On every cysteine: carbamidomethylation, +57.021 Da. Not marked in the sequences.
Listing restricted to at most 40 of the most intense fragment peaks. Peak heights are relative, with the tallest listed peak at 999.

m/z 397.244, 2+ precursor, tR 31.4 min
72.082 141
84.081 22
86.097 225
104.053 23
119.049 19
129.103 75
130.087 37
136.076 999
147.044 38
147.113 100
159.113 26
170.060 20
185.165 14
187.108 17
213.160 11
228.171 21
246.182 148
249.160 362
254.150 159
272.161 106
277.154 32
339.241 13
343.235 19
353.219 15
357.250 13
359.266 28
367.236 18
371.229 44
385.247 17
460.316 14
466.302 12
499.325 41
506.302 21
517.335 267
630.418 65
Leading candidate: YLGTIVK
Probability: 99%
PTMs: none | Cleavages seen: 6 of 6 | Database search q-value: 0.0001 | Source protein: Polyribonucleotide nucleotidyltransferase (pnp, Q0RDT1) | Position in protein: 650-656 | Residues whose order the peaks leave open: none
Ion assignments: imm Y (136.076), a2 (249.160), y5 (517.335), imm L/I (86.097), internal LGT-H2O (254.150), y2 (246.182), imm V (72.082), internal LGT (272.161), y1 (147.113), y1-H2O (129.103), y6 (630.418), internal GTIV (371.229), y5-H2O (499.325), y1-NH3 (130.087), b2 (277.154), y3 (359.266), imm K-NH3 (84.081), y2-H2O (228.171), internal LGTI (385.247), y4 (460.316), internal IV-CO (185.165), internal IV (213.160)

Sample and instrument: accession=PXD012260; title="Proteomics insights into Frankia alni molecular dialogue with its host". The sample material stems from Frankia alni ACN14a. The sample: strain: ACN14a. Cleavage enzyme: trypsin. For these measurements the instrument was Q Exactive.